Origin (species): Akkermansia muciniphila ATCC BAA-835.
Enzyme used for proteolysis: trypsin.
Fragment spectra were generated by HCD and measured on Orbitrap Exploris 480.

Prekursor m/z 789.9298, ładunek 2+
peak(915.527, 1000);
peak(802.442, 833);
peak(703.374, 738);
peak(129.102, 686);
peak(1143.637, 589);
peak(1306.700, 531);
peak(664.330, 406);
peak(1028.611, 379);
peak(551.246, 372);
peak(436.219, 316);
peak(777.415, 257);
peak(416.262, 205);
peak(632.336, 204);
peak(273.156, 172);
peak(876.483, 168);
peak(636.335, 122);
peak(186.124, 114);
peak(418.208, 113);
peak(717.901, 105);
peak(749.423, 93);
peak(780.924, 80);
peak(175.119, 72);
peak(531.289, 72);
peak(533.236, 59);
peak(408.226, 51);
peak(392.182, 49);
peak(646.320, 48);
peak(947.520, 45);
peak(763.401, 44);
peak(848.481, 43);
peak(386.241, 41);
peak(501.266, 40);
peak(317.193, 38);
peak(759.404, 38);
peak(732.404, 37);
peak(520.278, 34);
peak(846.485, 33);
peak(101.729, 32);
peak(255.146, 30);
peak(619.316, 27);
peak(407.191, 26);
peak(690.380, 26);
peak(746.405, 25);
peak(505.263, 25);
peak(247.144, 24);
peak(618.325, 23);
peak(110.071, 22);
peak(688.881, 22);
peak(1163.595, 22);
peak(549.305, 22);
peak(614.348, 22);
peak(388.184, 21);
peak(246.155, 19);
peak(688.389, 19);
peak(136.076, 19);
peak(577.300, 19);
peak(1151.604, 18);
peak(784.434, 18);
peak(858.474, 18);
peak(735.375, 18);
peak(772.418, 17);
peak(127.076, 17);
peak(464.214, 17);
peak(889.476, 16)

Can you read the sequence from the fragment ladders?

The neutral mass of the precursor (m/z 789.9298, 2+) is 1577.845 Da.

y series, C-terminal residue first, counted from water plus a proton (19.018):
y1 175.119: +156.101 = R
y2 246.155: +71.036 = A
y3 317.193: +71.038 = A
y4 416.262: +99.069 = V
y5 531.289: +115.027 = D
y6 632.336: +101.047 = T
y7 703.374: +71.038 = A
y8 802.442: +99.068 = V
y9 915.527: +113.085 = L/I
y10 1028.611: +113.084 = L/I
y11 1143.637: +115.026 = D
y12 1306.700: +163.063 = Y
Beyond the last y ion, up to the whole peptide (MH+): 272.15 = a gap of unknown composition

b ladder (N-terminus first), start = proton (1.007):
b ion 273.156: +272.149 = a gap of unknown composition
b ion 436.219: +163.063 = Y
b ion 551.246: +115.027 = D
b ion 664.330: +113.084 = L/I
b ion 777.415: +113.085 = L/I
b ion 876.483: +99.068 = V
b ion 947.520: +71.037 = A
b ion 1163.595: +216.075 = perhaps C + L/I, or D + T, or E + S (order unknown)

Together the steps give (272.149 Da)YDLLVATDVAAR, with each open stretch written as its mass. L stands for leucine or isoleucine, which have the same mass.

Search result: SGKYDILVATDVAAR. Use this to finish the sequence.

The gap of 272.149 is SGK, calculated 272.148.
The whole peptide comes to 1577.841 Da, against 1577.845 measured.

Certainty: 99%
Ion assignments: imm. Y = 136.076, y1 = 175.119, int(GK) = 186.124, y2 = 246.155, b3-H2O = 255.146, b3 = 273.156, y3 = 317.193, int(YDI) = 392.182, int(KYD) = 407.191, a4 = 408.226, y4 = 416.262, b4-H2O = 418.208, b4 = 436.219, int(GKYD) = 464.214, int(YDIL) = 505.263, int(KYDI) = 520.278, y5 = 531.289, b5-H2O = 533.236, b5 = 551.246, y6 = 632.336, a6 = 636.335, b6-H2O = 646.320, b6 = 664.330, y7 = 703.374, y13^2+ = 717.901, y14^2+ = 746.405, a7 = 749.423, b7-H2O = 759.404, b7 = 777.415, parent-H2O^2+ = 780.924, y8-H2O = 784.434, y8 = 802.442, b8-H2O = 858.474, b8 = 876.483, y9 = 915.527, b9 = 947.520, y10 = 1028.611, y11 = 1143.637, b11 = 1163.595, y12 = 1306.700